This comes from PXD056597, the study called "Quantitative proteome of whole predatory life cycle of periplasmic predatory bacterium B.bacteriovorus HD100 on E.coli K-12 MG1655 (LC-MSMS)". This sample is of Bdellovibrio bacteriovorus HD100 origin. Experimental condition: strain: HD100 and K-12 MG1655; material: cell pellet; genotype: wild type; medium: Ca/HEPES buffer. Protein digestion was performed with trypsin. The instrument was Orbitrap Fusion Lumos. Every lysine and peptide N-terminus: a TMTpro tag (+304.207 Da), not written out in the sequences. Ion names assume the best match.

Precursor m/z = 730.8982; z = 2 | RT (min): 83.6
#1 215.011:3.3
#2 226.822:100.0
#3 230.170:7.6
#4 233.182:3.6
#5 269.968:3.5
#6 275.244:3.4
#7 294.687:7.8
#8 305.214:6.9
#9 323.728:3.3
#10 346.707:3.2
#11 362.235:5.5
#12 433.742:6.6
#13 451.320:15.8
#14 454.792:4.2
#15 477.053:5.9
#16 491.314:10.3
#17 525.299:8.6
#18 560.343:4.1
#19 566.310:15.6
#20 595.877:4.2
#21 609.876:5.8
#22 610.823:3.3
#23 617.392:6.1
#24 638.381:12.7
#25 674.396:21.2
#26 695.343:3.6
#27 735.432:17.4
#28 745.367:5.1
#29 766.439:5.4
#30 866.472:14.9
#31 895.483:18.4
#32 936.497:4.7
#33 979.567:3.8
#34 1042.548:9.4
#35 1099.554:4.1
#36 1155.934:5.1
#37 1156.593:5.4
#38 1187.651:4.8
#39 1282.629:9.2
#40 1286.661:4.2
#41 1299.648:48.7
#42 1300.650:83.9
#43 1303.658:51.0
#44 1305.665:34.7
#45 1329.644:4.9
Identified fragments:
* 566.310 = y4
* 695.343 = y5 +E
* 936.497 = y7 +IQ
* 1099.554 = y8 +Y
* 362.235 = b1 +G
* 525.299 = b2 +Y
* 638.381 = b3 +I
* 766.439 = b4 +Q
* 895.483 = b5 +E
* 1042.548 = b6 +F
* 1286.661 = b8 +LM
* 305.214 = tag ion
ID: GYIQEFLMR, confident, 99%
Formula: C61[13C]7H106N14[15N]2O17S; Monoisotopic mass: 1459.7818 Da; Precursor mass error: +0.0 ppm; Source protein: RNA polymerase sigma factor (rp32, Q6MI57); Residues: 198-206; Measured neutral mass: 1459.782 Da; Residues the ladder does not order: L7-M8